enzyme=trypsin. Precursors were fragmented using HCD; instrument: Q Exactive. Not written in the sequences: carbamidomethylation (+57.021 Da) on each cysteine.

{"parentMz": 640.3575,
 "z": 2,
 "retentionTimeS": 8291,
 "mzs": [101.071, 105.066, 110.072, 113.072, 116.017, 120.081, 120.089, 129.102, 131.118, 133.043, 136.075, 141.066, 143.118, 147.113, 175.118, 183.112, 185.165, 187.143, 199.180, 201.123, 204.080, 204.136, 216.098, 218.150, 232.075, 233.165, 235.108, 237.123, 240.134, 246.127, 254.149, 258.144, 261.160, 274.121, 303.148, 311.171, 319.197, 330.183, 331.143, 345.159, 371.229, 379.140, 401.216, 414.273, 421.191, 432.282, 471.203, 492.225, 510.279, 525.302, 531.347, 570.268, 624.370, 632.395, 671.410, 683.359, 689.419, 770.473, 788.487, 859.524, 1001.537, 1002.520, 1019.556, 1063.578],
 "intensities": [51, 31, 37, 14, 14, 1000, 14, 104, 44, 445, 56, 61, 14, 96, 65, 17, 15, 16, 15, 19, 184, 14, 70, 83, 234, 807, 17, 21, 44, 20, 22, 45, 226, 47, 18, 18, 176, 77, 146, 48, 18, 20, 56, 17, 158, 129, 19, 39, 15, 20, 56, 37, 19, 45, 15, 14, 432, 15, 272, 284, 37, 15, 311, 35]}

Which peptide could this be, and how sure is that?
FLCAVGTVLTAK (99%)

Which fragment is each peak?
147.113 y1 | 218.150 y2 | 319.197 y3 | 432.282 y4 | 531.347 y5 | 632.395 y6 | 689.419 y7 | 788.487 y8 | 859.524 y9 | 1019.556 y10 | 510.279 y10^2+ | 261.160 b2 | 421.191 b3 | 492.225 b4 | 129.102 y1-18 | 201.123 y2-17 | 414.273 y4-18 | 671.410 y7-18 | 770.473 y8-18 | 1001.537 y10-18 | 1002.520 y10-17 | 233.165 a2 | 204.080 int CA-28 | 232.075 int CA | 240.134 int VGT-18 | 246.127 int LC-28 | 258.144 int VGT | 274.121 int LC | 331.143 int CAV | 345.159 int LCA | 371.229 int GTVL | 120.081 imm(F) | 133.043 imm(C(cam))

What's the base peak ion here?
You are looking at imm(F) at m/z 120.081, which corresponds to the immonium ion of phenylalanine.

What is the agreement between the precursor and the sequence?
Theoretical m/z = 640.3576, thus error = -0.1 ppm.

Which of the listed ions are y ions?
y1, y2, y3, y4, y5, y6, y7, y8, y9 and y10.

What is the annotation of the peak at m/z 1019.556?
The peak at m/z 1019.556 is y10: the last 10 residues (CAVGTVLTAK), charge 1+.